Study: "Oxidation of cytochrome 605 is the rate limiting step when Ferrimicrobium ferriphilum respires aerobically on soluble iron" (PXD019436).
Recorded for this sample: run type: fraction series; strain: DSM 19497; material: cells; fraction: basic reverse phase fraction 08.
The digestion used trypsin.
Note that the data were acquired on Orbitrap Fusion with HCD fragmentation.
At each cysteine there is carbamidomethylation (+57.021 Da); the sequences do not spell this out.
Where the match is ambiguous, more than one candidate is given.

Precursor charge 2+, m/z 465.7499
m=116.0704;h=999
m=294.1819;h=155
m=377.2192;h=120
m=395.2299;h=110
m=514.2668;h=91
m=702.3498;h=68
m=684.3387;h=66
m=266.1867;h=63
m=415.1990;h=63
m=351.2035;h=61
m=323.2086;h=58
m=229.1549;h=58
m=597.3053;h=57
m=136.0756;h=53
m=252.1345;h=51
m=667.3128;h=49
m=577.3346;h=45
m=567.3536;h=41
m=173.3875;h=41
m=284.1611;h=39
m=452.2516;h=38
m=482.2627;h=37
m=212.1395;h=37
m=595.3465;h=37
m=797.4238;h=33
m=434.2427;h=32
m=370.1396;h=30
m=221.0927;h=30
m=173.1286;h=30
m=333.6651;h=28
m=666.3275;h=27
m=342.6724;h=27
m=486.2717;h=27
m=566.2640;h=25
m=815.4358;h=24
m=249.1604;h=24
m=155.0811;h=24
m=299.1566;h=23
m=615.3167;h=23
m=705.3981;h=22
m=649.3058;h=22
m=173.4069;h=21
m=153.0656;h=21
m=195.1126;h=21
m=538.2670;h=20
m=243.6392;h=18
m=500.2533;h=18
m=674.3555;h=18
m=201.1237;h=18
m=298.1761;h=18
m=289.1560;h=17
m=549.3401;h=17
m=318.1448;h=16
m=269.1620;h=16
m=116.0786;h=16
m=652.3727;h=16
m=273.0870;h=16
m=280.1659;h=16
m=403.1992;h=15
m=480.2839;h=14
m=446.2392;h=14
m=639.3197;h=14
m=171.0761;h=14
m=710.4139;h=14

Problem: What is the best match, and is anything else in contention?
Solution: YGPPVTSLP 0.99

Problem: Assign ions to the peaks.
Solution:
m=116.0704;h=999 y1
m=294.1819;h=155 internal-PPV
m=377.2192;h=120 ?
m=395.2299;h=110 internal-PPVT
m=514.2668;h=91 b5
m=702.3498;h=68 b7
m=684.3387;h=66 b7-H2O
m=266.1867;h=63 ?
m=415.1990;h=63 b4
m=351.2035;h=61 internal-GPPV
m=323.2086;h=58 ?
m=229.1549;h=58 y2
m=597.3053;h=57 b6-H2O
m=136.0756;h=53 Y immonium
m=252.1345;h=51 internal-GPP
m=667.3128;h=49 ?
m=577.3346;h=45 ?
m=567.3536;h=41 ?
m=173.3875;h=41 ?
m=284.1611;h=39 ?
m=452.2516;h=38 ?
m=482.2627;h=37 internal-PPVTS
m=212.1395;h=37 ?
m=595.3465;h=37 y6-H2O
m=797.4238;h=33 b8-H2O
m=434.2427;h=32 ?
m=370.1396;h=30 ?
m=221.0927;h=30 b2
m=173.1286;h=30 internal-VT-CO
m=333.6651;h=28 ?
m=666.3275;h=27 ?
m=342.6724;h=27 ?
m=486.2717;h=27 a5
m=566.2640;h=25 ?
m=815.4358;h=24 b8
m=249.1604;h=24 ?
m=155.0811;h=24 internal-GP
m=299.1566;h=23 ?
m=615.3167;h=23 b6
m=705.3981;h=22 ?
m=649.3058;h=22 ?
m=173.4069;h=21 ?
m=153.0656;h=21 ?
m=195.1126;h=21 internal-PP
m=538.2670;h=20 ?
m=243.6392;h=18 ?
m=500.2533;h=18 ?
m=674.3555;h=18 a7
m=201.1237;h=18 internal-VT
m=298.1761;h=18 y3-H2O
m=289.1560;h=17 ?
m=549.3401;h=17 ?
m=318.1448;h=16 b3
m=269.1620;h=16 ?
m=116.0786;h=16 ?
m=652.3727;h=16 ?
m=273.0870;h=16 ?
m=280.1659;h=16 ?
m=403.1992;h=15 ?
m=480.2839;h=14 ?
m=446.2392;h=14 ?
m=639.3197;h=14 ?
m=171.0761;h=14 ?
m=710.4139;h=14 y7